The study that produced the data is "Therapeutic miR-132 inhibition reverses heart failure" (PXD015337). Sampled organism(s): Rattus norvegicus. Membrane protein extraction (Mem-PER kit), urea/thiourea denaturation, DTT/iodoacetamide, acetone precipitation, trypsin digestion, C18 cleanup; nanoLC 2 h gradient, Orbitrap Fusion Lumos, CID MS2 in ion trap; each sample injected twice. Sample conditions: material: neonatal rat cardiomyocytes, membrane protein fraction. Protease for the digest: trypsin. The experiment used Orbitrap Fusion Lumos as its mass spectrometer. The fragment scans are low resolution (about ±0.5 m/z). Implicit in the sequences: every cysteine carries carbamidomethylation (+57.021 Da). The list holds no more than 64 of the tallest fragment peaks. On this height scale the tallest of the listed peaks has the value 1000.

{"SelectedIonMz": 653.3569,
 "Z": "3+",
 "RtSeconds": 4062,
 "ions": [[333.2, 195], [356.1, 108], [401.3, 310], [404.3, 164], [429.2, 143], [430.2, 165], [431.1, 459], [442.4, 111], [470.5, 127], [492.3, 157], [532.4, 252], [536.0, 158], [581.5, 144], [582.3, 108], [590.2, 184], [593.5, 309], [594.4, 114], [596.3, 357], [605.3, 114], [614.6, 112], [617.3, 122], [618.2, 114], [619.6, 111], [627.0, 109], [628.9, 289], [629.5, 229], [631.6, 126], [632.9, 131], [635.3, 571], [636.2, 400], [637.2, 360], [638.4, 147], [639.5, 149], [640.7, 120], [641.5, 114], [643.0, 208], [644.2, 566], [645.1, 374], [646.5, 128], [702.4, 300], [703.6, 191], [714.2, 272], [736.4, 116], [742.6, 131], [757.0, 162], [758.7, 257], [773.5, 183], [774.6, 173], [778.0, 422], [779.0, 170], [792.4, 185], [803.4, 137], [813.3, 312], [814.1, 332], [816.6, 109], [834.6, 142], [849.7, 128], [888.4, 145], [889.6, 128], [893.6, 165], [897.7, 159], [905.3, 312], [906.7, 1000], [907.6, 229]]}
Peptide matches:
  RVVLLTQEMDAGLQAWK - firm, 99%
Modified residues: none
Elemental formula: C87H144N24O25S
Error: +1.7 ppm
Matched intensity: 30%
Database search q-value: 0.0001
Precursor neutral mass: 1957.049 Da
Residues the ladder does not order: R1-L5, T6-E8, G12-L13
Marked peaks: 333.2 (y2) | 404.3 (y3) | 470.5 (b8^2+) | 532.4 (y4) | 536.0 (b9^2+) | 581.5 (b5) | 593.5 (b10^2+) | 628.9 (b11^2+) | 702.4 (y6) | 714.2 (b13^2+) | 773.5 (y7) | 778.0 (b14^2+) | 813.3 (b15^2+) | 888.4 (y8) | 906.7 (b16^2+)